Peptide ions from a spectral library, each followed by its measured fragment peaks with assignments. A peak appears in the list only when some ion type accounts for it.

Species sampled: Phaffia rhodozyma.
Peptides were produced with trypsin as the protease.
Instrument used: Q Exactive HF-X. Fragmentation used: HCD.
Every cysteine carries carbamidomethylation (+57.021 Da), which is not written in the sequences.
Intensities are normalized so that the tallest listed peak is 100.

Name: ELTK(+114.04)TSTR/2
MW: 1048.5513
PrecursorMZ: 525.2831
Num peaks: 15
175.119 18 y1
215.139 58 a2
225.123 8 b2-H2O
243.134 14 b2
276.167 8 y2
326.168 6 b3-H2O
344.194 8 TK(+114.04) internal
353.695 14 y5++
363.198 37 y3
395.214 16 y6-H2O++
404.219 35 y6++
464.246 100 y4
516.280 13 p-H2O++
706.384 30 y5
807.432 60 y6
Certainty: confident

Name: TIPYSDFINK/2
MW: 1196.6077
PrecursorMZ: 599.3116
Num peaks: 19
120.081 12 Imm-F
129.102 34 y1-H2O
136.076 11 Imm-Y
147.113 9 y1
187.144 100 a2
215.139 15 b2
233.128 38 PY-CO internal
261.124 13 PY internal
261.155 14 y2
348.155 6 PYS internal
350.134 6 SDF internal
463.182 8 PYSD internal
483.239 6 y8-H2O++
492.245 36 y8++
521.309 9 y4
610.248 11 PYSDF internal
723.370 30 y6
886.430 19 y7
983.482 27 y8
Certainty: confident